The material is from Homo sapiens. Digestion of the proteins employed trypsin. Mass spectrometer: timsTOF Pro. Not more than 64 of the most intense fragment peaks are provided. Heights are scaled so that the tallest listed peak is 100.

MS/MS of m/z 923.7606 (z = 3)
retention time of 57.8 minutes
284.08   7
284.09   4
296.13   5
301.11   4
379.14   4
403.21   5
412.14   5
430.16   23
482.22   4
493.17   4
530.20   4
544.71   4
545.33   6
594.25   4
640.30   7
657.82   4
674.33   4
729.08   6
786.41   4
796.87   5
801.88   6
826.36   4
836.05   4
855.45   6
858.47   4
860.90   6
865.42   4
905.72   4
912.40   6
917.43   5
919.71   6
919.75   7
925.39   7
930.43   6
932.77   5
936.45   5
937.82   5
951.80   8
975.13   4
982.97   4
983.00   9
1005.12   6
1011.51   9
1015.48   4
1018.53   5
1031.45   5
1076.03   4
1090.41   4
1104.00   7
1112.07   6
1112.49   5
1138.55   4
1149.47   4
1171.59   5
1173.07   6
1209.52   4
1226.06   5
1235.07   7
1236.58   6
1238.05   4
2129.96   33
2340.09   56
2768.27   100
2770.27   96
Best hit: NGEEPLPSEEEHC(pam)SVVEVTEEEVK (60%)
Measured neutral mass: 2768.260 Da
What each peak is: {"2340.09": "y20", "2129.96": "y18", "430.16": "b4", "640.30": "b6", "1235.07": "y21^2+", "1226.06": "y21-H2O^2+", "412.14": "b4-H2O", "301.11": "b3", "284.09": "b3-NH3"}